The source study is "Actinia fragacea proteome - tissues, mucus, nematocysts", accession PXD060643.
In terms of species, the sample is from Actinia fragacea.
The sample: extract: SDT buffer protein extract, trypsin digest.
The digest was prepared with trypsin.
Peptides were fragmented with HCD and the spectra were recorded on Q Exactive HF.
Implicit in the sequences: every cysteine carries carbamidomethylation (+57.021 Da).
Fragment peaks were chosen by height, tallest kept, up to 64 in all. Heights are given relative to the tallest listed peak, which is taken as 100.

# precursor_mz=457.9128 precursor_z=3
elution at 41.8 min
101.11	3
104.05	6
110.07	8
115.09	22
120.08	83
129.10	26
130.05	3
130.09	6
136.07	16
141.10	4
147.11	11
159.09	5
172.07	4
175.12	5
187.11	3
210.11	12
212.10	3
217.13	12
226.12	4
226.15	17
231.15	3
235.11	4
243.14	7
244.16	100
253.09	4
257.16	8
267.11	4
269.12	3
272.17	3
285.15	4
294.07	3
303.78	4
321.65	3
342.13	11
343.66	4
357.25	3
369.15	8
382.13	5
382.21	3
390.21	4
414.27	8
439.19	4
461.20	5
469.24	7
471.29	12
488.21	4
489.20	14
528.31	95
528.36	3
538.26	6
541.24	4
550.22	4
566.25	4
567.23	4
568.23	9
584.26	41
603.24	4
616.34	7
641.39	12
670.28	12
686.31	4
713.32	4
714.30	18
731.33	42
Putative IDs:
- KNPEDFLGGGLPK: secure
Chemical formula: C62H98N16O19
Calculated monoisotopic mass: 1370.7194 Da
Bond coverage: 10 of 12
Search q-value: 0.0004
From protein: Epsin-2-like (LOC116299297, A0A6P8ICZ3)
Location: 430-442
Residues whose order the peaks leave open: K1-N2, P3-E4
Fragment ions: 147.11 y1+; 244.16 y2+; 357.25 y3+; 414.27 y4+; 471.29 y5+; 528.31 y6+; 641.39 y7+; 243.14 b2+; 469.24 b4+; 584.26 b5+; 731.33 b6+; 129.10 y1-H2O+; 130.09 y1-NH3+; 226.15 y2-H2O+; 226.12 b2-NH3+; 566.25 b5-H2O+; 567.23 b5-NH3+; 713.32 b6-H2O+; 714.30 b6-NH3+; 101.11 a1+; 172.07 int(GGG); 212.10 int(NP); 285.15 int(LGGG); 342.13 int(PED); 489.20 int(PEDF); 120.08 immonium F